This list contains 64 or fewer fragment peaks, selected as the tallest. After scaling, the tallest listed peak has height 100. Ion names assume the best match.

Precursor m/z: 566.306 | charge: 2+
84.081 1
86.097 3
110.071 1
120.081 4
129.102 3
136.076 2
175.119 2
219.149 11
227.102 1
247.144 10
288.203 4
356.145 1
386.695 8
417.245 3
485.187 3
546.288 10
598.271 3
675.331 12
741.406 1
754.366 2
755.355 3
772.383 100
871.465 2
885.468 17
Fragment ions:
m/z 86.097: L/I immonium
m/z 120.081: F immonium
m/z 175.119: y1
m/z 219.149: a2
m/z 227.102: internal PE
m/z 247.144: b2
m/z 288.203: y2
m/z 356.145: internal PEE
m/z 386.695: y6^2+
m/z 417.245: y3
m/z 485.187: internal PEEE
m/z 546.288: y4
m/z 598.271: internal PEEEL
m/z 675.331: y5
m/z 754.366: y6-H2O
m/z 755.355: y6-NH3
m/z 772.383: y6
m/z 885.468: y7
Top candidate: VFIPEEELR
Match confidence: firm, 99%
PTMs: none
Formula: C52H82N12O16
Monoisotopic mass: 1130.5972 Da
Explained intensity: 95%
Bond coverage: 7 of 8
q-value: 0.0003
Protein: Myomesin-1 (Myom1, Q62234)
Residues: 1645-1653
Protein's organism: Mus musculus
Specificity: one end was not made by the enzyme
Stretches of unproven order: V1-F2

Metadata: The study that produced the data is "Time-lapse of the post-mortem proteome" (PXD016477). Taxonomy: Mus musculus. Recorded for this sample: strain: CBB6F1; material: mandible (dentary); genotype: wild type; treatment: post-mortem at 21 °C; time: 24 h post-mortem. Protease used: trypsin. Mass spectrometer used: Q Exactive.